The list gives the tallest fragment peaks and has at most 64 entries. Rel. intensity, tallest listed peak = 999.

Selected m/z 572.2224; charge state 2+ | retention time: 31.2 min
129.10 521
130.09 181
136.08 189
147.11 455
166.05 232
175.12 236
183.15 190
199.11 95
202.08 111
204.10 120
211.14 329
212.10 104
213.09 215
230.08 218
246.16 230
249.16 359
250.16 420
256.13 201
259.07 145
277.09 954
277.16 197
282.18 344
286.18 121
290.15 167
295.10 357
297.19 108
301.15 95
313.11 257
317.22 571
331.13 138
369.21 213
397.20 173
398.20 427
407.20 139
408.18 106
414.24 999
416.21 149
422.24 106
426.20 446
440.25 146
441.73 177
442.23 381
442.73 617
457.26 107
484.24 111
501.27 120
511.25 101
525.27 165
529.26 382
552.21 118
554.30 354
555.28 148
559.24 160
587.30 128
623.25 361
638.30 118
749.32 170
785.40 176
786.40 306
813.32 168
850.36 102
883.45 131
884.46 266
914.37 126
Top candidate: NDTW(kyn)AM(ox)DDR
Confidence: 40%
Competing matches: something else (60%)
Neutral mass: 1142.430 Da
Fragment matches:
m/z 623.25: y(5)
m/z 313.11: b(3)-H2O
m/z 175.12: y(1)
m/z 230.08: b(2)
m/z 749.32: y(6)-CH4SO
m/z 813.32: y(6)
m/z 290.15: y(2)
m/z 559.24: y(5)-CH4SO
m/z 331.13: b(3)
m/z 914.37: y(7)
m/z 552.21: y(4)
m/z 202.08: a(2)

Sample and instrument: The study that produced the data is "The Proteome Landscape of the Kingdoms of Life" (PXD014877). Sample conditions: organism: Gallus gallus; fraction: high-pH fraction 7. Enzyme: trypsin. Instrument: Q Exactive, HCD.